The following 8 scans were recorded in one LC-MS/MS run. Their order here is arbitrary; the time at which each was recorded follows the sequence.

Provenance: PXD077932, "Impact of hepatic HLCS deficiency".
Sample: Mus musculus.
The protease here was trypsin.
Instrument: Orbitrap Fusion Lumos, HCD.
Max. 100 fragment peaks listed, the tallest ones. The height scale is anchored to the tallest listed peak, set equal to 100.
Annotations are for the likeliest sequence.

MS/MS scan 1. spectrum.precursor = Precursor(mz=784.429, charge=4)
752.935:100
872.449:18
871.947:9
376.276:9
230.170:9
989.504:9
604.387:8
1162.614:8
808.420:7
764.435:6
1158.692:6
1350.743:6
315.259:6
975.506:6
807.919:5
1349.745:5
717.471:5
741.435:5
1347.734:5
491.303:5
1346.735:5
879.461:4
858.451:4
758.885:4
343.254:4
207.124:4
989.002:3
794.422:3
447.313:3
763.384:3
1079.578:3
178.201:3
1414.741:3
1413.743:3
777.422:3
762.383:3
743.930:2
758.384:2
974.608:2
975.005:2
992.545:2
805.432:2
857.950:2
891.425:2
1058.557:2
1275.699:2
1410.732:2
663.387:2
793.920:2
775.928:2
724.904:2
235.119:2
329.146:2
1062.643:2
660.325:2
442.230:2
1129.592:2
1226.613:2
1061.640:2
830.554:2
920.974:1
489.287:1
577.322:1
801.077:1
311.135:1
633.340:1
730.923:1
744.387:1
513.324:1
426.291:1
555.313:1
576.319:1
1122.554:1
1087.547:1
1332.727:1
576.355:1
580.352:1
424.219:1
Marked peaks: y1 376.276; y2 491.303; y3 604.387; y4 717.471; y5 830.554; y7 974.608; y8 1061.640; y9 1158.692; b3 489.287; b4 576.319; b5 633.340; b6 762.383; b7 891.425; b11²⁺ 660.325; b13²⁺ 758.384; b14²⁺ 807.919; b15²⁺ 871.947; b17²⁺ 989.002; cleaved tag 230.170; b13²⁺ iso1 758.885; b14²⁺ iso1 808.420; b15²⁺ iso1 872.449; y8 iso1 1062.643
Likeliest peptide: [+229.1629]-TSASGEEANSRPVVQPHPSGSLIIDK[+229.1629] [confident, 99%]
Apparently also in the isolation window: [+229.1629]-IM[+15.9949]SIDTSEAK[+229.1629], charge 2, m/z 784.93; its peaks: y2 447.313; y3 576.355; b3 577.322; y4 663.387; y5 764.435; b5 805.432; y6 879.461; y7 992.545; y8 1079.578; b8 1122.554; y9 1226.613
Recorded at 22.3 min

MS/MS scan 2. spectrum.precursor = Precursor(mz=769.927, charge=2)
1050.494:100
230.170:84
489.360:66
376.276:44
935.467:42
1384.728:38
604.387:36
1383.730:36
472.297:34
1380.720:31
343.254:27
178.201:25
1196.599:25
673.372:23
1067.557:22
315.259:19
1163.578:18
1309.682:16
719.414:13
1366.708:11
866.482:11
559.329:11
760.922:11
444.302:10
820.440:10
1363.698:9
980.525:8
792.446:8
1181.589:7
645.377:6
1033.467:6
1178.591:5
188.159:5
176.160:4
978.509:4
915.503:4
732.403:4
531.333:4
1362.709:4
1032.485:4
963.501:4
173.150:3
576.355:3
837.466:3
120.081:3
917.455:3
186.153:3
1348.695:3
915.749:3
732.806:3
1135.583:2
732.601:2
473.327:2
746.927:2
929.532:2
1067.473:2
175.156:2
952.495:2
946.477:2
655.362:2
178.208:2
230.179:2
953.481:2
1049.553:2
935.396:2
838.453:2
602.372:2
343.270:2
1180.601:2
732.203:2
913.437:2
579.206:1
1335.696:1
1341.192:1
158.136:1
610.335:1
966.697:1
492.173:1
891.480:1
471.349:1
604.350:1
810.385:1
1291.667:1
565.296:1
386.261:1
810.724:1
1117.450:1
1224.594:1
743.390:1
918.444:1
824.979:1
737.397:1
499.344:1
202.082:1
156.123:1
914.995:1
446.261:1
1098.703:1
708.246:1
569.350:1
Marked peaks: y1 376.276; y2 489.360; y3 604.387; y4 719.414; y5 866.482; y6 980.525; y7 1067.557; y8 1196.599; b1 343.254; b2 472.297; b3 559.329; b4 673.372; b5 820.440; b6 935.467; b7 1050.494; b8 1163.578; y2-H2O 471.349; y6-NH3 963.501; y7-H2O 1049.553; y8-H2O 1178.591; b4-H2O 655.362; b6-H2O 917.455; b6-NH3 918.444; b7-H2O 1032.485; b7-NH3 1033.467; a1 315.259; a2 444.302; a3 531.333; a4 645.377; a5 792.446; a8 1135.583; parent-H2O²⁺ 760.922; int(SN) 202.082; int(NFDD) 492.173; imm. F 120.081; cleaved tag 230.170
Likeliest peptide: [+229.1629]-LESNFDDIK[+229.1629] [confident, 99%]
Recorded at 40.9 min

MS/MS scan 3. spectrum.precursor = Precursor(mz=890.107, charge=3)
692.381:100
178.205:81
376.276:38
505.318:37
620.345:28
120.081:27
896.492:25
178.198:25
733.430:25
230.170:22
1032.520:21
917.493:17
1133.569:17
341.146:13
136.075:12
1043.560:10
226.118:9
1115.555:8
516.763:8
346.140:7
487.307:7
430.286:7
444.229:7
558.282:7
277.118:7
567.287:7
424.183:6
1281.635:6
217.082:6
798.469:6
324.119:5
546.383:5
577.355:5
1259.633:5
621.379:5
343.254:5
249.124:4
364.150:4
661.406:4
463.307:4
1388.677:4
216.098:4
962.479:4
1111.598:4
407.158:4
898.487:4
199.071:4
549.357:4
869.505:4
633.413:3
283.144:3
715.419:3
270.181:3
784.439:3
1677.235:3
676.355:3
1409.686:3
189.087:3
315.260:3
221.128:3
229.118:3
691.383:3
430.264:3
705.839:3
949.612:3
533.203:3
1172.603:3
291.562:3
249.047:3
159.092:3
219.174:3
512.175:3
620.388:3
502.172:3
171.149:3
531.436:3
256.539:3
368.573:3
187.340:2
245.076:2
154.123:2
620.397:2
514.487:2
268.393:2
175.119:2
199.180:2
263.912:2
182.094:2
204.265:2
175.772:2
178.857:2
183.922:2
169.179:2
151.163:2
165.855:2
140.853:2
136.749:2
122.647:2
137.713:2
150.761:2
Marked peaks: y1 376.276; y2 505.318; y3 620.345; y4 733.430; y5 896.492; y6 1043.560; y7 1172.603; y8 1259.633; y9 1388.677; b1 343.254; b2 430.286; b3 577.355; b4 692.381; b6 917.493; b7 1032.520; b8 1133.569; b10 1409.686; y2-H2O 487.307; y4-H2O 715.419; b8-H2O 1115.555; a1 315.260; a3 549.357; int(DT-CO) 189.087; int(DT-H2O) 199.071; int(DT) 217.082; int(TF-CO) 221.128; int(PQ) 226.118; int(LD) 229.118; int(DE) 245.076; int(TF) 249.124; int(FE) 277.118; int(DPQ) 341.146; int(DTF-H2O) 346.140; int(DTF) 364.150; imm. F 120.081; imm. Y 136.075; cleaved tag 230.170
Likeliest peptide: [+229.1629]-ISFDPQDTFESEFYLDEK[+229.1629] [confident, 99%]
Recorded at 82.8 min

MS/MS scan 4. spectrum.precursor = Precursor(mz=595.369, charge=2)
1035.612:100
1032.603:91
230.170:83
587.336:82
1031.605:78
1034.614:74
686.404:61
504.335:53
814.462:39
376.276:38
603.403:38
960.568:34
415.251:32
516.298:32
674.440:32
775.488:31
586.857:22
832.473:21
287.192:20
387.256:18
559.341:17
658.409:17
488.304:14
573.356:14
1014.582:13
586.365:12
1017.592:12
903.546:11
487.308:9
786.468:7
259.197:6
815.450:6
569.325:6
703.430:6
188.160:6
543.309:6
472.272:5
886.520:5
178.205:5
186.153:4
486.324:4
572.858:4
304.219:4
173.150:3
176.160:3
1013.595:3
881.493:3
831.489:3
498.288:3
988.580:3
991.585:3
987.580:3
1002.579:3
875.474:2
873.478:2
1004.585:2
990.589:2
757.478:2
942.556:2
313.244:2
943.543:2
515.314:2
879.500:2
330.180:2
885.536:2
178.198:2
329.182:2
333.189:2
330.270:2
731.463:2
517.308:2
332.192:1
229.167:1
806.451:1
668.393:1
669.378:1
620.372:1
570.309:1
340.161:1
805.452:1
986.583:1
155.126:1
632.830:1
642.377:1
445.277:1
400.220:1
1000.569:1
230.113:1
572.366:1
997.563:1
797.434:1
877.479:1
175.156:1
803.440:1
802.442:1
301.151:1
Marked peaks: y1 376.276; y2 504.335; y3 603.403; y4 674.440; y5 775.488; y6 903.546; b1 287.192; b2 415.251; b3 516.298; b4 587.336; b5 686.404; b6 814.462; y2-H2O 486.324; y2-NH3 487.308; y5-H2O 757.478; y6-H2O 885.536; y6-NH3 886.520; b3-H2O 498.288; b4-H2O 569.325; b4-NH3 570.309; b5-H2O 668.393; b5-NH3 669.378; b6-NH3 797.434; a1 259.197; a2 387.256; a3 488.304; a4 559.341; a5 658.409; a6 786.468; parent-H2O²⁺ 586.365; parent-NH3²⁺ 586.857; int(QT) 230.113; int(QTA) 301.151; int(QTAV) 400.220; cleaved tag 230.170
Likeliest peptide: [+229.1629]-GQTAVQK[+229.1629] [confident, 99%]
Recorded at 9.0 min

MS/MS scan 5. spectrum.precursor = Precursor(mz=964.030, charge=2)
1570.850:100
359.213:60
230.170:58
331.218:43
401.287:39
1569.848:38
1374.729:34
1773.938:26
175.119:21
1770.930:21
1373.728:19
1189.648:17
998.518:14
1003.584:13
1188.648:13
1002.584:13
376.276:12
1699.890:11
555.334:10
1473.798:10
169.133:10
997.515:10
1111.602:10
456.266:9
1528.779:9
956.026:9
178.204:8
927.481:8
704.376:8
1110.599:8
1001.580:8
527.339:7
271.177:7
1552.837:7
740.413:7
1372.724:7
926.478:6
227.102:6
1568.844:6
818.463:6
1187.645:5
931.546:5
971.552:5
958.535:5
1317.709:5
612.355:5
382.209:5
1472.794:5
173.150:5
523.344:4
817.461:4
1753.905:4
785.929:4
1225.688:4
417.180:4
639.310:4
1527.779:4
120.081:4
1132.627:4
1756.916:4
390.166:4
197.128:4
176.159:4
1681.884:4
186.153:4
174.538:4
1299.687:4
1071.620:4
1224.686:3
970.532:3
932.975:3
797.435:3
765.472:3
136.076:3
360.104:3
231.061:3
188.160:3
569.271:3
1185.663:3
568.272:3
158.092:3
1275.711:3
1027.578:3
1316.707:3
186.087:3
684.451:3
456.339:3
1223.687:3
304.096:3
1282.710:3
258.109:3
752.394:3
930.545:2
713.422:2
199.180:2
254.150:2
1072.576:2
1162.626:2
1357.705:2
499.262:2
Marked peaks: y1 175.119; y3 401.287; y6 704.376; y7 817.461; y8 930.545; y9 1001.580; y11 1187.645; y13 1372.724; y15 1568.844; b1 359.213; b2 456.266; b3 555.334; b4 612.355; b5 740.413; b6 797.435; b7 926.478; b8 997.515; b9 1110.599; b10 1223.687; y1-NH3 158.092; y2-NH3 271.177; a1 331.218; a3 527.339; int(PVG) 254.150; int(GEA) 258.109; int(GMD) 304.096; int(PVGQ) 382.209; int(LGMD) 417.180; int(PVGQGE) 568.272; cleaved tag 230.170; b9 iso1 1111.602; b10 iso1 1224.686; b10 iso2 1225.688
Likeliest peptide: [+229.1629]-EPVGQGEALLGMDLLR [confident, 99%]
Recorded at 59.1 min

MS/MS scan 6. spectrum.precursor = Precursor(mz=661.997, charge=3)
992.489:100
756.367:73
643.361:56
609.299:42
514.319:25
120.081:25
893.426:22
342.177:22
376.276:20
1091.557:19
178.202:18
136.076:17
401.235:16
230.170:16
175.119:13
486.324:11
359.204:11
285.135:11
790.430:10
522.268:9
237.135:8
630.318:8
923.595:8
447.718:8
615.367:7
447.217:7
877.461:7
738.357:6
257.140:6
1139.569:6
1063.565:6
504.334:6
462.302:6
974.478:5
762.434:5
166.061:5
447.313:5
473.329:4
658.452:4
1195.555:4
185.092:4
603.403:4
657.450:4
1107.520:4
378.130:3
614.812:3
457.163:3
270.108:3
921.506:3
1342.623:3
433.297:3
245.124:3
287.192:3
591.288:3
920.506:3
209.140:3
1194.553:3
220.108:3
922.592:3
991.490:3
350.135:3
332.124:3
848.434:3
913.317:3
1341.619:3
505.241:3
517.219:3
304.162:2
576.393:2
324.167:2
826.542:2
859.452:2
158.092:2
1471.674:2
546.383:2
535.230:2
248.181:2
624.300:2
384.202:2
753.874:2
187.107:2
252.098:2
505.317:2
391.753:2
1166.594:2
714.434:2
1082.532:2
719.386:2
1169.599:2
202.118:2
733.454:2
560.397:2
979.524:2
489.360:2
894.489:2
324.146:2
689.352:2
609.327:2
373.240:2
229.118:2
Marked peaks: y1 175.119; y3 359.204; y4 522.268; y5 609.299; y6 756.367; y7 893.426; y7²⁺ 447.217; y9 1107.520; y10 1194.553; y11 1341.619; b1 287.192; b2 401.235; b3 514.319; b4 643.361; b5 790.430; b6 877.461; b7 992.489; b8 1091.557; b9²⁺ 614.812; y1-NH3 158.092; y2-NH3 245.124; y3-NH3 342.177; y4-NH3 505.241; y5-H2O 591.288; y6-H2O 738.357; b6-H2O 859.452; b7-H2O 974.478; a2 373.240; a3 486.324; a4 615.367; a5 762.434; a8 1063.565; int(PS) 185.092; int(VH-CO) 209.140; int(VH) 237.135; int(HF-CO) 257.140; int(HF) 285.135; int(FSD-H2O) 332.124; int(FSD) 350.135; int(VHF) 384.202; int(HFSY) 535.230; imm. F 120.081; imm. Y 136.076; cleaved tag 230.170; y7²⁺ iso1 447.718; y11 iso1 1342.623
Likeliest peptide: [+229.1629]-GNLEFSDVHFSYPSR [confident, 99%]
Recorded at 45.0 min

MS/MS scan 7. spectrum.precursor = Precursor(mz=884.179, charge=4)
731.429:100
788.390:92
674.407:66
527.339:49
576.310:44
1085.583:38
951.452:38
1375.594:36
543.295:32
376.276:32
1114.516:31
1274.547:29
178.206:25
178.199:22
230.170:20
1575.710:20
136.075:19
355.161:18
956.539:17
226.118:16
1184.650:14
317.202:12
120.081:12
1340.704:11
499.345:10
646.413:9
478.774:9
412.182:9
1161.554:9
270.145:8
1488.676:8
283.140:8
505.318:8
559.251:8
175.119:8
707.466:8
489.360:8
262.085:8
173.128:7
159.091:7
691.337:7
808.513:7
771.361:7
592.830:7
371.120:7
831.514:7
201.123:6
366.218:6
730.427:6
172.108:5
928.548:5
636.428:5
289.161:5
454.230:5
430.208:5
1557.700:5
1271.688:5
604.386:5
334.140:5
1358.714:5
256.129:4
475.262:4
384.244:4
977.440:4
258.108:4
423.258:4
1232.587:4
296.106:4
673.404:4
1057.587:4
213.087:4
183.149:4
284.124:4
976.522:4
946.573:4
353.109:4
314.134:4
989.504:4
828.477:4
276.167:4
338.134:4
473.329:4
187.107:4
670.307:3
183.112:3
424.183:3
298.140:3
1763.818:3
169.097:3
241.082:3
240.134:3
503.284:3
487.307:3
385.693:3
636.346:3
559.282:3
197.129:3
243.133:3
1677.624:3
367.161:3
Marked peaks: y1 175.119; y2 289.161; y4 475.262; y5 576.310; y6 691.337; y7 788.390; y8 951.452; y9 1114.516; y10 1274.547; y11 1375.594; y12 1488.676; y13 1575.710; b1 317.202; b3 527.339; b4 674.407; b5 731.429; b6 828.477; b7 956.539; b8 1085.583; b9 1184.650; b10 1271.688; b11 1358.714; y5-NH3 559.282; y7-NH3 771.361; y7-H2O²⁺ 385.693; y13-H2O 1557.700; b11-H2O 1340.704; a3 499.345; a4 646.413; a7 928.548; a8 1057.587; int(VS-H2O) 169.097; int(SI-CO) 173.128; int(SI-H2O) 183.112; int(VS) 187.107; int(SI) 201.123; int(PD) 213.087; int(PQ) 226.118; int(IE) 243.133; int(QE) 258.108; int(TC[+57.0215]) 262.085; int(GPQ) 283.140; int(PDT) 314.134; int(PQE) 355.161; int(GPQE) 412.182; int(YYP) 424.183; int(FGPQ) 430.208; int(PQEV) 454.230; imm. F 120.081; imm. Y 136.075; cleaved tag 230.170
Likeliest peptide: [+229.1629]-SPIFGPQEVSSIEGDSVSITC[+57.0215]YYPDTSVNR [confident, 99%]
Recorded at 58.8 min

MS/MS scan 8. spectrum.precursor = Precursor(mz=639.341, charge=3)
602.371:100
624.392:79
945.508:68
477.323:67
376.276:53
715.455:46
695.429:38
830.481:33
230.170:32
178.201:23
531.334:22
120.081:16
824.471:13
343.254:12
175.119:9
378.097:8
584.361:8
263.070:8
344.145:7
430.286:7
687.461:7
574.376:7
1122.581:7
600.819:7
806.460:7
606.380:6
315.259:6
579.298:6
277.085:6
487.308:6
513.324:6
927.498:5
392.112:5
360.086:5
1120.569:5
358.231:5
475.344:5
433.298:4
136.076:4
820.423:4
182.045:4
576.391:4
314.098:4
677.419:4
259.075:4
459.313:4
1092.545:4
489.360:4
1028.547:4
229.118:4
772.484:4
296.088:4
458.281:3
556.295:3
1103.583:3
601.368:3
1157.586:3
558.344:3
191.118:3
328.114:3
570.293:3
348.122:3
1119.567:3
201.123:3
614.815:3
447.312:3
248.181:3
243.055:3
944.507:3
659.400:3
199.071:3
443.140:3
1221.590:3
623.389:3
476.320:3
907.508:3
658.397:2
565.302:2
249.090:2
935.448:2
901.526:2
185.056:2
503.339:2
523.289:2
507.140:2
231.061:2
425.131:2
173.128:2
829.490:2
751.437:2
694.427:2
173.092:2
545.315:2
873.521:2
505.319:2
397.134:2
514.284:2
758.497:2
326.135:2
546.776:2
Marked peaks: y1 376.276; y2 477.323; y3 624.392; y4 695.429; y5 824.471; b1 343.254; b2 430.286; b3 531.334; b4 602.371; b5 715.455; b6 830.481; b7 945.508; b8 1092.545; b9 1221.590; y2-H2O 459.313; y3-H2O 606.380; y4-H2O 677.419; y5-H2O 806.460; y6-CH4SO 907.508; b3-H2O 513.324; b4-H2O 584.361; b7-H2O 927.498; b8-CH4SO 1028.547; b9-CH4SO 1157.586; a1 315.259; a3 503.339; a4 574.376; a5 687.461; int(TA) 173.092; int(ID-CO) 201.123; int(ID) 229.118; int(DD) 231.061; int(M[+15.9949]E-CO) 249.090; int(M[+15.9949]E-H2O) 259.075; int(DM[+15.9949]) 263.070; int(M[+15.9949]E) 277.085; int(IDD) 344.145; int(M[+15.9949]EA) 348.122; int(DDM[+15.9949]) 378.097; int(DM[+15.9949]E) 392.112; int(DDM[+15.9949]E) 507.140; imm. F 120.081; cleaved tag 230.170
Likeliest peptide: [+229.1629]-ISTAIDDM[+15.9949]EAFTK[+229.1629] [confident, 99%]
Recorded at 43.9 min